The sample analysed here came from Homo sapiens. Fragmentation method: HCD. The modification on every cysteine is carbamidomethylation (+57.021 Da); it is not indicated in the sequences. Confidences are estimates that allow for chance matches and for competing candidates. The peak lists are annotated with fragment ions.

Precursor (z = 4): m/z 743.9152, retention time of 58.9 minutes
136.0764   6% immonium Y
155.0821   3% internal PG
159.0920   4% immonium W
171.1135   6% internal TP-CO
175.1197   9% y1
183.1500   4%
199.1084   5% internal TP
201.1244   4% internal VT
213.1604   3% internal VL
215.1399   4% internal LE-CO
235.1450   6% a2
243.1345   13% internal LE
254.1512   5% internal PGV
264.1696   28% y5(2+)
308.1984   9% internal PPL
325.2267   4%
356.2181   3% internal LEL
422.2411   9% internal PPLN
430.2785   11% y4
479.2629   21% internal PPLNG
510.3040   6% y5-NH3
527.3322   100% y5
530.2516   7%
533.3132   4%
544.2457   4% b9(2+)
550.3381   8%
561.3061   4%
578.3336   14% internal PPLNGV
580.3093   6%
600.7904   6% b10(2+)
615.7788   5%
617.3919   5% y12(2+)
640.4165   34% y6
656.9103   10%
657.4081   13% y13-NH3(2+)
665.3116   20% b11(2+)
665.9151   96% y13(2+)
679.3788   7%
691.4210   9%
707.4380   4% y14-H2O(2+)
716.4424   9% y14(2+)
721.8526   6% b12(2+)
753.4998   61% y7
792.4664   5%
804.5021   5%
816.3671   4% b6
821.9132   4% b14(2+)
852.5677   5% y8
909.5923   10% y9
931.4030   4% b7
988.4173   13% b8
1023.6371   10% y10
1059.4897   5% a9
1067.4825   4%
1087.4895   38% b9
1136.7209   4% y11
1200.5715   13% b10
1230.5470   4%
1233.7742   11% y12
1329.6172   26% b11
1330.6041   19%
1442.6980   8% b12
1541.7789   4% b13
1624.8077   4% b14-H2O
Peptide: VYWTHEDGVLELVTPPLNGVILPGVVR
Match probability: 99%
Mods: none | Elemental formula: C139H218N34O38 | Calculated monoisotopic mass: 2971.6171 Da | Precursor error: +4.9 ppm | Intensity explained: 87% | Bond coverage: 19 of 26 | Source protein: Branched-chain-amino-acid aminotransferase, mitochondrial (BCAT2, O15382) | Organism: Homo sapiens